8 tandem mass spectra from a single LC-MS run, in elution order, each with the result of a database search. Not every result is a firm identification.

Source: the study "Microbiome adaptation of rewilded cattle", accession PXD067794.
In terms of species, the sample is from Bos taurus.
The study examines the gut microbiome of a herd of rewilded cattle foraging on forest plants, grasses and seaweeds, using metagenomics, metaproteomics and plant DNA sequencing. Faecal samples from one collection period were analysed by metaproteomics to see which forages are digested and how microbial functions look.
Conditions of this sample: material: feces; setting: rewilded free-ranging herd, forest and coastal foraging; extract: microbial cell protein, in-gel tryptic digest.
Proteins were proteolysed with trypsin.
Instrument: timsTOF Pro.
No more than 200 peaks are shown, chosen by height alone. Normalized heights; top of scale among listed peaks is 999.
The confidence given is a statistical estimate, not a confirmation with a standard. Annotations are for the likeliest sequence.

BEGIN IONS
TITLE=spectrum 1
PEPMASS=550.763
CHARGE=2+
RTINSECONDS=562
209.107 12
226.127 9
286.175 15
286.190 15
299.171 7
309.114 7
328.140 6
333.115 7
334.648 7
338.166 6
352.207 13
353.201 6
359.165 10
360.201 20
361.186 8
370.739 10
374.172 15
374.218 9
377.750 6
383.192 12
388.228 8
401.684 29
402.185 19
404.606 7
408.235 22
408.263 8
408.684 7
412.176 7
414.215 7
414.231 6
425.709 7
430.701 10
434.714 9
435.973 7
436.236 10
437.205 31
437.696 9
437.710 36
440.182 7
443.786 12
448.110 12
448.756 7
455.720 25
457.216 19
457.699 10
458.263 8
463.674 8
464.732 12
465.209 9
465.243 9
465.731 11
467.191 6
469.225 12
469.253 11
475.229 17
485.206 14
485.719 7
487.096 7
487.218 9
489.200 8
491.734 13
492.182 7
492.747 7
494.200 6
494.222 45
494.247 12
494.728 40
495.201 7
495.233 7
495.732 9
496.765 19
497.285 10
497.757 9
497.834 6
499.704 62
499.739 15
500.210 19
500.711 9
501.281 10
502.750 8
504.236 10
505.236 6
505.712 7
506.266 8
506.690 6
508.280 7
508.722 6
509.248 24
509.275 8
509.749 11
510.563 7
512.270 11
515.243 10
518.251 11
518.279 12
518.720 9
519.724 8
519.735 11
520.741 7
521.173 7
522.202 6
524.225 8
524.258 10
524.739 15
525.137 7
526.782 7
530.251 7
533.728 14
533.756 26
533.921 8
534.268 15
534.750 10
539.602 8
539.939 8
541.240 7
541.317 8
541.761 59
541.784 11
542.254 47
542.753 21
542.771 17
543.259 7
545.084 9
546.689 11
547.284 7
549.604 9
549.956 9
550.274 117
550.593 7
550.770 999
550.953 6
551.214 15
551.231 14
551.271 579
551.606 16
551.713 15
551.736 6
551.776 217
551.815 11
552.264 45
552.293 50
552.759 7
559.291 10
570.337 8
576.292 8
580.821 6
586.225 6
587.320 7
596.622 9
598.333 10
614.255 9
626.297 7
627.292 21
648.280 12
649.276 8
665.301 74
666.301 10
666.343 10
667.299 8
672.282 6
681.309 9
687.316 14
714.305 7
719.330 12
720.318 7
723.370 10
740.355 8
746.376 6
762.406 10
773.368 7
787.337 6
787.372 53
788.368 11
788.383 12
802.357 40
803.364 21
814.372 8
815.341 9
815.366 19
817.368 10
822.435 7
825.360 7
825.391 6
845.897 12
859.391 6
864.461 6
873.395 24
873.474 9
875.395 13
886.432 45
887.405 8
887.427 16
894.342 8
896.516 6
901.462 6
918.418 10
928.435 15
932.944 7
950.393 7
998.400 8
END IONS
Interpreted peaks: y3 361.186 | y4 475.229 | y5 665.301 | y6 802.357 | y6(2+) 401.684 | y7 873.395 | y7(2+) 437.205 | y8(2+) 494.222 | b3 299.171 | b4 436.236 | b5 626.297 | b6 740.355 | y4-18 457.216 | y5-17 648.280 | y8-17(2+) 485.719 | a4 408.235 | precursor-18(2+) 541.761 | precursor-17(2+) 542.254 | precursor(2+) 550.770 | y6(2+)+i 402.185 | y8(2+)+i 494.728 | y8(2+)+2i 495.233 | precursor-17(2+)+i 542.753 | precursor-17(2+)+2i 543.259 | y5+i 666.301 | y5+2i 667.299 | y6+i 803.364
Candidates, best first: {"LNAHW[+3.9949]NGER": "90%"}
Modified residues: oxidation to kynurenine on W5 | Chemical formula: C46H69N17O15

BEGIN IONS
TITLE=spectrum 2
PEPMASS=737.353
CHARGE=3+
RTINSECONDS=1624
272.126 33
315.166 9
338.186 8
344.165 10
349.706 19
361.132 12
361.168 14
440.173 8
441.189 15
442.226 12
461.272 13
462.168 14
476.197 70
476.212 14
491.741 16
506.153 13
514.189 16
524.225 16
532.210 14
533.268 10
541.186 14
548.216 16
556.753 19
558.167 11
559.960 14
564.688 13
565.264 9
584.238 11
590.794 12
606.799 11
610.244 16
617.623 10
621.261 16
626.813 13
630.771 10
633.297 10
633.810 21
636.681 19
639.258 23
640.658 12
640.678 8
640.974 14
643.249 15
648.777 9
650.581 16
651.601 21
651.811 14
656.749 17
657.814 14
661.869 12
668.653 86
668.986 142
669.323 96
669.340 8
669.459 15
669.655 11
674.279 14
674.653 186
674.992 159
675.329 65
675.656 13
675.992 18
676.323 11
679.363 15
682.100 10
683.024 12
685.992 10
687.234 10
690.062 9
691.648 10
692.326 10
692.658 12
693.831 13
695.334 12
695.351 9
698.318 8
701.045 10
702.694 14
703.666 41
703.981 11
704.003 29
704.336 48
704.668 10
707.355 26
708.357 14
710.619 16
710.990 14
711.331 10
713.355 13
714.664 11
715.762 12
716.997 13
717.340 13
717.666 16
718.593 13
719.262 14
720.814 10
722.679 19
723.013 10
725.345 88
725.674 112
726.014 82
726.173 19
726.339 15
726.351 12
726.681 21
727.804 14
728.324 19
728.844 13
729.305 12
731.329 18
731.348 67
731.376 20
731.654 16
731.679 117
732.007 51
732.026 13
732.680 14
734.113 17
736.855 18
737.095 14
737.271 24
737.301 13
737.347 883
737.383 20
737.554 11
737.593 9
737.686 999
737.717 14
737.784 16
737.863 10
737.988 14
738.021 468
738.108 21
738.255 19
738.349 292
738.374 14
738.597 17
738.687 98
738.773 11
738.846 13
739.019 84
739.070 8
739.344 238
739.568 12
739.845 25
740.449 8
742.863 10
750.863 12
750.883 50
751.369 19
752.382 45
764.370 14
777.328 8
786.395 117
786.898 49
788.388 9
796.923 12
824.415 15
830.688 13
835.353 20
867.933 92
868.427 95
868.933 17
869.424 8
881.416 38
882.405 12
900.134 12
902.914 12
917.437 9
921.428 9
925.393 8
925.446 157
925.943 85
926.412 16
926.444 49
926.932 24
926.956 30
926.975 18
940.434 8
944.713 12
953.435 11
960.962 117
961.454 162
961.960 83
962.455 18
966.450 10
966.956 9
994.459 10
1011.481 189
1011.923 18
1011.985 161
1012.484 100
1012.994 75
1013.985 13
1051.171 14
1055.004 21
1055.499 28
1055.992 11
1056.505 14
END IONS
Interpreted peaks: y2 338.186 | y5 695.334 | y7 881.416 | y8(2+) 491.741 | y11(2+) 707.355 | y12(2+) 750.883 | y13(2+) 786.395 | y14(2+) 867.933 | y15(2+) 925.446 | y16(2+) 960.962 | y16(3+) 640.974 | y17(2+) 1011.481 | y18(2+) 1055.004 | y18(3+) 703.666 | b4 361.168 | b5 476.197 | b6 639.258 | b10(2+) 565.264 | b13(2+) 693.831 | b3-18 272.126 | b6-18 621.261 | b10-17(2+) 556.753 | precursor-18(3+) 731.348 | precursor-17(3+) 731.679 | precursor(3+) 737.347 | y18(3+)+i 704.003 | y18(3+)+2i 704.336 | y18(3+)+3i 704.668 | precursor-17(3+)+i 732.007 | y13(2+)+i 786.898 | y15(2+)+i 925.943 | y15(2+)+2i 926.444 | y17(2+)+i 1011.985 | y17(2+)+2i 1012.484 | y17(2+)+3i 1012.994 | y18(2+)+i 1055.499 | y18(2+)+2i 1055.992
Candidates, best first: {"TSTADYASFK[+57.0215]VTGENDKYR": "35%", "TSTADYASFKVTGENDK[+57.0215]YR": "25%", "TSTADYASFKVTGEND[+57.0215]KYR": "10%", "other": "30%"}
The peaks do not settle the modification site.

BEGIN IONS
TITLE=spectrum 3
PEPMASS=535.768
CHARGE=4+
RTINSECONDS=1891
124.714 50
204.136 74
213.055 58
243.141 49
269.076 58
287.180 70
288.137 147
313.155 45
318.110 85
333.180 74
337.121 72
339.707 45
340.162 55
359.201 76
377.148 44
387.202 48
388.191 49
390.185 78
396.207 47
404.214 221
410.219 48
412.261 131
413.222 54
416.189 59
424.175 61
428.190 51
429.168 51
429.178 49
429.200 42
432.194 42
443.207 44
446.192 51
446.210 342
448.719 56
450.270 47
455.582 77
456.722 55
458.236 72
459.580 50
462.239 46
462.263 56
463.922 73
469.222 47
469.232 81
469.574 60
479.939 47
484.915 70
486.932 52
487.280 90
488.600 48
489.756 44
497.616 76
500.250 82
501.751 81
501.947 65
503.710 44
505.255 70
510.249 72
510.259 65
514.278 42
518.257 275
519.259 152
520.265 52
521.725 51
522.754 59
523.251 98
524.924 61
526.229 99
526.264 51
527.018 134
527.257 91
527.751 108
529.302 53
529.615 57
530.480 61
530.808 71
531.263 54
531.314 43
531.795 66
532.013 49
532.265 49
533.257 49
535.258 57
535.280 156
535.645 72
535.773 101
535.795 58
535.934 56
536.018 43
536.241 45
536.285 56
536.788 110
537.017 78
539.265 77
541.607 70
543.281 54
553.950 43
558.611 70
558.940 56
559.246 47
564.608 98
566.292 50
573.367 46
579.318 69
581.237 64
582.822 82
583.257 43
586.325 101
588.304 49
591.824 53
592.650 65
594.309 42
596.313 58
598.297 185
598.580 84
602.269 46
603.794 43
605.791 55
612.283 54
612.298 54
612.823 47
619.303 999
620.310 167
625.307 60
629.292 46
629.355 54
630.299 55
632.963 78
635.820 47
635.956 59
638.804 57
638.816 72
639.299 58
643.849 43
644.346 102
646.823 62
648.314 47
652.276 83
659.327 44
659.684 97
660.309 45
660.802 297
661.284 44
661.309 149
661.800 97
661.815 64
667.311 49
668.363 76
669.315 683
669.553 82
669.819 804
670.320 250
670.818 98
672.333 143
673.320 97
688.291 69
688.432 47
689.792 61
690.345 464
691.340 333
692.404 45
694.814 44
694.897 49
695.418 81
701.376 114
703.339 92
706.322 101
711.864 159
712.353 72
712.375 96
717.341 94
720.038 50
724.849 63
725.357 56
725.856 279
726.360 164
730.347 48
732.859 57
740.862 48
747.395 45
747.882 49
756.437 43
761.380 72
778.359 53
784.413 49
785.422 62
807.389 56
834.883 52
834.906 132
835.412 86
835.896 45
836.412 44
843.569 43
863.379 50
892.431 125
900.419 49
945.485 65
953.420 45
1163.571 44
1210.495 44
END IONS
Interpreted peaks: y2 204.136 | y3 333.180 | y4 404.214 | y5 518.257 | y6 619.303 | y7 690.345 | b3 446.210 | b5 706.322 | b8(2+) 510.249 | b10(2+) 612.298 | b11(2+) 669.315 | b12(2+) 725.856 | b13(2+) 761.380 | b14(3+) 541.607 | y5-18 500.250 | y6-17 602.269 | y7-18 672.333 | y7-17 673.320 | y8-18 785.422 | b3-18 428.190 | b3-17 429.178 | b4-17 526.229 | b10-17(2+) 603.794 | b11-18(2+) 660.309 | b11-17(2+) 660.802 | b12-17(2+) 717.341 | precursor-18(4+) 531.263 | int. W[+15.9949]D 318.110 | y5+i 519.259 | y5+2i 520.265 | y6+i 620.310 | b11-17(2+)+i 661.309 | b11-17(2+)+2i 661.815 | b11(2+)+i 669.819 | b11(2+)+2i 670.320 | b11(2+)+3i 670.818 | b12(2+)+i 726.360
Candidates, best first: {"KW[+15.9949]DPYKQGFGNIATNAEGK": "70%", "other": "30%"}

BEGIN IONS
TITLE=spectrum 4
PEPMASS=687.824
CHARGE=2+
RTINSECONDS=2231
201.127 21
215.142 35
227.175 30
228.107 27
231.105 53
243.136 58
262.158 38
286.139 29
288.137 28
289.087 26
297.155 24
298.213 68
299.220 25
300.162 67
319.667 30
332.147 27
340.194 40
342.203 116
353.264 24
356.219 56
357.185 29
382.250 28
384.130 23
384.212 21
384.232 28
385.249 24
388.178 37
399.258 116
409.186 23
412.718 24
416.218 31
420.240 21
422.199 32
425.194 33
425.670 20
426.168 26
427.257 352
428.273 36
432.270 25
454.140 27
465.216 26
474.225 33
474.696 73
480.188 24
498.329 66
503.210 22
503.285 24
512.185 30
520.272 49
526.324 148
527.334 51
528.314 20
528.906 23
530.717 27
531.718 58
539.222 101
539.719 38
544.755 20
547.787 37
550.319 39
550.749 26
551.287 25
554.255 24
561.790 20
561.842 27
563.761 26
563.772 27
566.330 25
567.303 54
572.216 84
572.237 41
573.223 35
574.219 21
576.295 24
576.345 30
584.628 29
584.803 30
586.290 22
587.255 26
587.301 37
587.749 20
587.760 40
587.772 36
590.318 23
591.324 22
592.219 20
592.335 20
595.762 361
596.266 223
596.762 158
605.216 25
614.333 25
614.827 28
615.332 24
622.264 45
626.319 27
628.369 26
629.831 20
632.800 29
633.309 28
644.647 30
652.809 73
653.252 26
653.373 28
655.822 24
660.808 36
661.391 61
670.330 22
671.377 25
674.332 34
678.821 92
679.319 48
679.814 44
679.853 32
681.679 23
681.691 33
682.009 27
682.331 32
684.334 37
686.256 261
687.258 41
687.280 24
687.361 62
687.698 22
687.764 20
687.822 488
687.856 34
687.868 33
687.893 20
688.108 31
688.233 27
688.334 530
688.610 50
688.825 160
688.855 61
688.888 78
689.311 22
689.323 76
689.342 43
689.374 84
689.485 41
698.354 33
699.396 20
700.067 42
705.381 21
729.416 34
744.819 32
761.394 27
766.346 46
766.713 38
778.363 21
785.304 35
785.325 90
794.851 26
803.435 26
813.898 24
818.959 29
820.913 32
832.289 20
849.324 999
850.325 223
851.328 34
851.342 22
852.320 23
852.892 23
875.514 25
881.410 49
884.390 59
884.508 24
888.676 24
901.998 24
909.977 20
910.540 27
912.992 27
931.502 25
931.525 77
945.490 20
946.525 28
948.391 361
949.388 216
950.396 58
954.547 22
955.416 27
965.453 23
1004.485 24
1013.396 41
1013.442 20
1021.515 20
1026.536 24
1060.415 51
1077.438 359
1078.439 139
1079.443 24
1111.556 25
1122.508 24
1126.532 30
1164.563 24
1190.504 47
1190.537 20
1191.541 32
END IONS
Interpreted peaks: y3 409.186 | y4 572.216 | y6 849.324 | y7 948.391 | y7(2+) 474.696 | y8 1077.438 | y8(2+) 539.222 | y9 1190.504 | y9(2+) 595.762 | b3 298.213 | b4 427.257 | b5 526.324 | b7 803.435 | y5-64 622.264 | y6-64 785.325 | y6-17 832.289 | y7-64 884.390 | y8-64 1013.442 | y8-17 1060.415 | y9-64(2+) 563.761 | y9-17(2+) 587.255 | b6-18 671.377 | a4 399.258 | a5 498.329 | precursor-64(2+) 655.822 | precursor-18(2+) 678.821 | precursor(2+) 687.822 | int. LL 227.175 | int. LE 243.136 | int. LEV 342.203 | int. LLE 356.219 | y8(2+)+i 539.719 | y4+i 573.223 | y9(2+)+i 596.266 | y9(2+)+2i 596.762 | precursor-18(2+)+i 679.319 | precursor-18(2+)+2i 679.814 | y6+i 850.325 | y6+2i 851.328 | y7+i 949.388 | y7+2i 950.396 | y8+i 1078.439 | y8+2i 1079.443
Candidates, best first: {"ALLEVYNM[+31.9898]M[+15.9949]SR": "90%"}
Modified residues: dioxidation on M8 and oxidation on M9 | Chemical formula: C57H95N15O20S2

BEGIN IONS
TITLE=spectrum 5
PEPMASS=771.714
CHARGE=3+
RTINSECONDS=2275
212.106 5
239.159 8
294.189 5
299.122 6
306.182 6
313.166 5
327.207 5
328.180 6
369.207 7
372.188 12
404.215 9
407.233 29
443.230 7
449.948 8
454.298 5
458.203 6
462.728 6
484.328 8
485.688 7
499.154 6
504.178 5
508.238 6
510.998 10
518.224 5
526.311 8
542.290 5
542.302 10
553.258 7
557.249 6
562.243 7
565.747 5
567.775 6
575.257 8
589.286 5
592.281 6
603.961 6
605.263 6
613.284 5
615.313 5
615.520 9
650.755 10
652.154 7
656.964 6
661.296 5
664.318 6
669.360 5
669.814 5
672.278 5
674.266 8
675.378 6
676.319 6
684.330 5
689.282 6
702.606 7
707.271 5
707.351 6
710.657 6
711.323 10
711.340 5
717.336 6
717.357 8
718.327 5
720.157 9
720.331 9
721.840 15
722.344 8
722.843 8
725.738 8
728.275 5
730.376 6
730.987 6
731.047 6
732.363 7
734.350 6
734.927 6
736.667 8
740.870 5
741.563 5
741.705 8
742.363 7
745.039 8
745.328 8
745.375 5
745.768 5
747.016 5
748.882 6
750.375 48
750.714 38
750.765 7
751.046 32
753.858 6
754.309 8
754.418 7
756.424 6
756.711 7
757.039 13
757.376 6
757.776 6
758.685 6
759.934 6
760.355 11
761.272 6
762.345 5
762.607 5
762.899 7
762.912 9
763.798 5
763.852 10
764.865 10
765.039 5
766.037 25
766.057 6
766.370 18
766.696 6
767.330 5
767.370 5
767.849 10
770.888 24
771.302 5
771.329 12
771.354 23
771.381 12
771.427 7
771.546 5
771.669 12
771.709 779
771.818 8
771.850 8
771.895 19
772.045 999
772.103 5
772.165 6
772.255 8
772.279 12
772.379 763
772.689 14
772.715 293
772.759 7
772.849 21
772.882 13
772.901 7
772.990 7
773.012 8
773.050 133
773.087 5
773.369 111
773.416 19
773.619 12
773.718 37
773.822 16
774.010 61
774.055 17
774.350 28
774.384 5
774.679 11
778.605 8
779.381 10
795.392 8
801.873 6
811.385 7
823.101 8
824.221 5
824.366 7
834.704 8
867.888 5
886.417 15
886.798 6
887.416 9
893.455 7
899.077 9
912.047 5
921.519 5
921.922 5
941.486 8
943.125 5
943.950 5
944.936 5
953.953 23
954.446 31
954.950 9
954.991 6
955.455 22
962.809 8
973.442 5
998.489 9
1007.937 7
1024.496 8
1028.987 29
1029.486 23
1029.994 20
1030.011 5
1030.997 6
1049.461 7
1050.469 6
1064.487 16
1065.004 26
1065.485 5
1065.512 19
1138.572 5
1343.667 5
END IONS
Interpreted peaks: y3 407.233 | y13(2+) 721.840 | y16(2+) 886.417 | y19(2+) 1028.987 | y20(2+) 1064.487 | b3 372.188 | b4 443.230 | b5 542.302 | b7 756.424 | b18(2+) 953.953 | y6-18 717.357 | y12-18(2+) 684.330 | b6-18(2+) 313.166 | b18-18(2+) 944.936 | precursor-64(3+) 750.375 | precursor-17(3+) 766.037 | precursor(3+) 771.709 | y13(2+)+i 722.344 | y13(2+)+2i 722.843 | precursor-64(3+)+i 750.714 | precursor-64(3+)+2i 751.046 | precursor-17(3+)+i 766.370 | y19(2+)+i 1029.486 | y19(2+)+2i 1029.994
Candidates, best first: {"K[+57.0215]ADAVTLDGGM[+15.9949]VFEAGRDPYK": "20%", "[+57.0215]-KADAVTLDGGM[+15.9949]VFEAGRDPYK": "5%", "other": "75%"}
The peaks do not settle the modification site.

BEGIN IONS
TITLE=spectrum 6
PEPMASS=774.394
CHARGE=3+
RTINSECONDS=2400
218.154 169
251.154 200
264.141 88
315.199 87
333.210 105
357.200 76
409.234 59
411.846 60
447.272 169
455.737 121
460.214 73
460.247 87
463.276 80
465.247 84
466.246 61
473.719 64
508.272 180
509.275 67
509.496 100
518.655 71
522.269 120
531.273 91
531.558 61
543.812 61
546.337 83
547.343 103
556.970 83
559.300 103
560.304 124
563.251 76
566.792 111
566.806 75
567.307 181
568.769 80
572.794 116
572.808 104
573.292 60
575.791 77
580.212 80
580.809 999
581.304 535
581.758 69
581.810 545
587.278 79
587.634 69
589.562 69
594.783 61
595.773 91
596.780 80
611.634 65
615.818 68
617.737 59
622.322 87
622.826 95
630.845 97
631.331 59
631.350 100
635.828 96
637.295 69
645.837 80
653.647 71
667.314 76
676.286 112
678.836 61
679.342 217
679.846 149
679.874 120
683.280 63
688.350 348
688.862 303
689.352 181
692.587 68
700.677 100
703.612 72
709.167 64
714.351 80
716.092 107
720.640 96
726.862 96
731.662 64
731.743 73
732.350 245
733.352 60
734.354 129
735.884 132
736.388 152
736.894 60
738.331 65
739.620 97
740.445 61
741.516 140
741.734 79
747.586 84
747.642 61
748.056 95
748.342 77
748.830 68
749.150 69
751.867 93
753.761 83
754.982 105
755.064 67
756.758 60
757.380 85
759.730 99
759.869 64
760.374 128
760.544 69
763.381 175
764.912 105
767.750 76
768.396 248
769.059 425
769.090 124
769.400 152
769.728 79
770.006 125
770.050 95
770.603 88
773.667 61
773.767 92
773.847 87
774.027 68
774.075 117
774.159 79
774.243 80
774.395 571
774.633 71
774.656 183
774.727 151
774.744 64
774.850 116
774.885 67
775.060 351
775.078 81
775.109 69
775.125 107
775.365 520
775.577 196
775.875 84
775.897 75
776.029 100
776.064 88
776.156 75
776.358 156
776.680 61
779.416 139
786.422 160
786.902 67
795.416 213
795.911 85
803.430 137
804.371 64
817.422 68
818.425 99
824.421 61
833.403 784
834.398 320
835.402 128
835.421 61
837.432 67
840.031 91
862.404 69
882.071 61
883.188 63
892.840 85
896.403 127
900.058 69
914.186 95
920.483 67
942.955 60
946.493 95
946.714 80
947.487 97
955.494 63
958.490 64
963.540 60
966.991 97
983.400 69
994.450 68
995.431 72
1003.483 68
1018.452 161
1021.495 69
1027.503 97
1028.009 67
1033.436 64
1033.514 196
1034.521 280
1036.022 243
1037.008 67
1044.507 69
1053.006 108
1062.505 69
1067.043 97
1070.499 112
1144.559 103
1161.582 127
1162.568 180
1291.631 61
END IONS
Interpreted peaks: y2 218.154 | y7 732.350 | y8 833.403 | y9 946.493 | y10 1033.514 | y11 1161.582 | y15(2+) 759.869 | y20(2+) 1036.022 | b2 251.154 | b4 447.272 | b5 546.337 | b7 803.430 | b9 947.487 | b10(2+) 531.273 | b11(2+) 580.809 | b13(2+) 688.350 | b15(2+) 795.416 | y6-17 587.278 | y7-18 714.351 | y11-17 1144.559 | y12-17(2+) 622.322 | y13-18(2+) 678.836 | y20-17(2+) 1027.503 | b7-17 786.422 | b9-18(2+) 465.247 | b10-17 1044.507 | b10-18(2+) 522.269 | b12-18(2+) 635.828 | b13-18(2+) 679.342 | b14-18(2+) 735.884 | b14-17(2+) 736.388 | b15-17(2+) 786.902 | precursor-18(3+) 768.396 | precursor(3+) 774.395 | y12-17(2+)+i 622.826 | b13-18(2+)+i 679.846 | y7+i 733.352 | b14-17(2+)+i 736.894 | precursor(3+)+i 774.727 | b15(2+)+i 795.911 | y20-17(2+)+i 1028.009
Candidates, best first: {"HIPVVT[+27.9949]QGSNVQSLTQDDGVAK": "70%", "HIPVVTQGS[+27.9949]NVQSLTQDDGVAK": "20%"}
The peaks do not settle the modification site.

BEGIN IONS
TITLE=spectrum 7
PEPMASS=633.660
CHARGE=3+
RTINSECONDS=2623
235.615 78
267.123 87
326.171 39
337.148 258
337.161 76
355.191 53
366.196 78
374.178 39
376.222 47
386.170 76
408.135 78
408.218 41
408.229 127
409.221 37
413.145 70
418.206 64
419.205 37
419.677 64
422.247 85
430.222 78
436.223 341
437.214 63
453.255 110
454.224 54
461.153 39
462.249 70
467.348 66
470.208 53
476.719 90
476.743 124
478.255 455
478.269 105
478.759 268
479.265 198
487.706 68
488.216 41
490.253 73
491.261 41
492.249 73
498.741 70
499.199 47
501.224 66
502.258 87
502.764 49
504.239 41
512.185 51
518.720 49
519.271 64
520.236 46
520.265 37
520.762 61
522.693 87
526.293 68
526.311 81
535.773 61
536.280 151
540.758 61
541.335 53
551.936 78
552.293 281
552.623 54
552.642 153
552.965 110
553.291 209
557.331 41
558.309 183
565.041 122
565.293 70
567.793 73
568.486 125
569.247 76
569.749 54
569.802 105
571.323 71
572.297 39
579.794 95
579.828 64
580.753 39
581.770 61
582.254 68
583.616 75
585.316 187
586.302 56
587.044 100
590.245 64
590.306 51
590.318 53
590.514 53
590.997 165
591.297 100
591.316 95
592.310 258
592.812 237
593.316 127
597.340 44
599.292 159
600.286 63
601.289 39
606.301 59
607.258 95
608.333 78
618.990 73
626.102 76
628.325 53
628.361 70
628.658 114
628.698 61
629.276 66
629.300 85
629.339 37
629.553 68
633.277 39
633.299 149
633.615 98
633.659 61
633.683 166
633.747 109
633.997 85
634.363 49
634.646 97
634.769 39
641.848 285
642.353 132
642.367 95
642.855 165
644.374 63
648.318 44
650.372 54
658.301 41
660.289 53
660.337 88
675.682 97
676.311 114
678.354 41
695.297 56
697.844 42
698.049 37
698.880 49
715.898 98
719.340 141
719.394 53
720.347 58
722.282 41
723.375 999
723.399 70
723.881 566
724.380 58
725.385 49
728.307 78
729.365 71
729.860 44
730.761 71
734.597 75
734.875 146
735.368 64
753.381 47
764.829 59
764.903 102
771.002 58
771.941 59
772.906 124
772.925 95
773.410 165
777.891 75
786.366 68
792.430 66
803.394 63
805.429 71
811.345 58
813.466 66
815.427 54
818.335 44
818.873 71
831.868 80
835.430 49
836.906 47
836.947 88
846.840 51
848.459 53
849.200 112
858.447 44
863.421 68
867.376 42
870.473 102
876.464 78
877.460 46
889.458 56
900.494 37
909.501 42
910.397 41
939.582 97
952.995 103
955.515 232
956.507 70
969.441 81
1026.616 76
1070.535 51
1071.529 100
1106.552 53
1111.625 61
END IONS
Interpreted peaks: y7 858.447 | y8 955.515 | y8(2+) 478.255 | y9 1070.535 | y9(2+) 535.773 | y10(2+) 592.310 | y11(2+) 641.848 | y12(2+) 723.375 | y13(2+) 772.906 | y14(2+) 836.947 | b4 454.224 | y15-18(2+) 876.464 | b3-18 337.148 | b4-18 436.223 | b5-18 599.292 | precursor(3+) 633.659 | int. LDP 326.171 | int. YVL 376.222 | y8(2+)+i 478.759 | y10(2+)+i 592.812 | y10(2+)+2i 593.316 | precursor(3+)+i 633.997 | y11(2+)+i 642.353 | y11(2+)+2i 642.855 | y12(2+)+i 723.881 | y12(2+)+2i 724.380 | y13(2+)+i 773.410
Candidates, best first: {"EPQVYVLDPPKEELS[+27.9949]K": "40%", "other": "60%"}

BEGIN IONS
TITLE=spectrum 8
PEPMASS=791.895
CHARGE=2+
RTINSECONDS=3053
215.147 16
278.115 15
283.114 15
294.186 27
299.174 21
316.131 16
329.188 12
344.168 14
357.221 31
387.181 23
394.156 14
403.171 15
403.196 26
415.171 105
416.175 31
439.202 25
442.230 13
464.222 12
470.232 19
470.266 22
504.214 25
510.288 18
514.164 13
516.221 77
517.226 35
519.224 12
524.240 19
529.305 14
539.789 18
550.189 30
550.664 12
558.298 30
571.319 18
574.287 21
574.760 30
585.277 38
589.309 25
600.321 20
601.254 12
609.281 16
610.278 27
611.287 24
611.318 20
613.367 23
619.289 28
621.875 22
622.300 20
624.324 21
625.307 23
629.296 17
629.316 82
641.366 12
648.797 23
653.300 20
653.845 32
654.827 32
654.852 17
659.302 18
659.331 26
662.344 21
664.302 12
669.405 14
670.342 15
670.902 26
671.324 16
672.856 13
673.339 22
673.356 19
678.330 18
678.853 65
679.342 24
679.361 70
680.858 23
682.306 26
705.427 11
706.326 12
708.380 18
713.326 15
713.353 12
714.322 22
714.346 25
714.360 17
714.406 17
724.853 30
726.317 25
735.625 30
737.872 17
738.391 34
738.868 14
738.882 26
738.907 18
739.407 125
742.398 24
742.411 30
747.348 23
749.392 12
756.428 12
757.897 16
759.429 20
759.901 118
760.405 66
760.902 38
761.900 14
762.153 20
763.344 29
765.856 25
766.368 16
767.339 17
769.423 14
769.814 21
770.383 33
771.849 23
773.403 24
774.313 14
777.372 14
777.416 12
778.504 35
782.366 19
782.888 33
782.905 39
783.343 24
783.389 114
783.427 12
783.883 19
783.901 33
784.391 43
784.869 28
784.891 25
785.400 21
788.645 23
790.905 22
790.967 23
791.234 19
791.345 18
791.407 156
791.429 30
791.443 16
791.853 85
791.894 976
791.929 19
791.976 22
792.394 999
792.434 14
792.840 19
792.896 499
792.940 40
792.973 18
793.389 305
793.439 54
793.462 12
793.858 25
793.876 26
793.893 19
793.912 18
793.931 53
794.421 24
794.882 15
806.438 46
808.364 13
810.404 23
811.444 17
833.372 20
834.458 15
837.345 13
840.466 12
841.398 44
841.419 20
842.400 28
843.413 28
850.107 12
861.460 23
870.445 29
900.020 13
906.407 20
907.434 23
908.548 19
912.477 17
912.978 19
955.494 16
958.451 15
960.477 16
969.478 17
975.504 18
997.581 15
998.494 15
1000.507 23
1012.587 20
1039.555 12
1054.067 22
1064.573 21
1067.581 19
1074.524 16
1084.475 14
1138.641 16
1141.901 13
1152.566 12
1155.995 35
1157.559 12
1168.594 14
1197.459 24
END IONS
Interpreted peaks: none
Candidates, best first: not identified